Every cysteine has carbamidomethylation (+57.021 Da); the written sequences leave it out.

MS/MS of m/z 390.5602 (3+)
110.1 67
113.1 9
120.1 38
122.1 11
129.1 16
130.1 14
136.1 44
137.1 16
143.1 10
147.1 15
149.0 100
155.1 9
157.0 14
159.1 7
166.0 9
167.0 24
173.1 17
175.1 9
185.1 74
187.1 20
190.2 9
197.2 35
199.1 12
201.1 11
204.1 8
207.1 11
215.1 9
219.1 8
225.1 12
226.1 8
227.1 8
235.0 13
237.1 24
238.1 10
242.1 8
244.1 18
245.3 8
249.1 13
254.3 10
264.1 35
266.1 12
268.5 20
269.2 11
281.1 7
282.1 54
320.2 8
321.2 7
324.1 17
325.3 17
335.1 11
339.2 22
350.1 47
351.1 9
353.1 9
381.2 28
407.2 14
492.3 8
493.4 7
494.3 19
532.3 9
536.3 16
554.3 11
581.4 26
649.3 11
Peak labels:
185.1	y1
282.1	y2
381.2	y3
494.3	y4
581.4	y5
237.1	b2
324.1	b3
264.1	y2-18
219.1	b2-18
110.1	immonium H
Possible identities:
- VHSPPASLVPR(+10.01) - 0.99
Mods: a heavy SILAC label on R11
Molecular formula: C46[13C]6H86N12[15N]4O14
Mass error: -0.4 ppm
Share of listed intensity explained: 30%
Protein match: Mini-chromosome maintenance complex-binding protein (MCMBP, Q9BTE3)
Residues: 296-306
Taxon: Homo sapiens
Measured neutral mass: 1168.659 Da
Residues whose order the peaks leave open: V1-H2, P4-A6

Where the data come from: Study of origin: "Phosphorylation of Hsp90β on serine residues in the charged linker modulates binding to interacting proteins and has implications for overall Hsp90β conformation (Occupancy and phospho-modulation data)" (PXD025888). Source organism: Homo sapiens. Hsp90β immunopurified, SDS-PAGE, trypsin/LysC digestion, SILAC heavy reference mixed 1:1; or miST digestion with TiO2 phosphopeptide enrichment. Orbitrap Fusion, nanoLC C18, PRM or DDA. Measurements were performed with Orbitrap Fusion as the instrument. The fragment scans are low resolution (about ±0.5 m/z).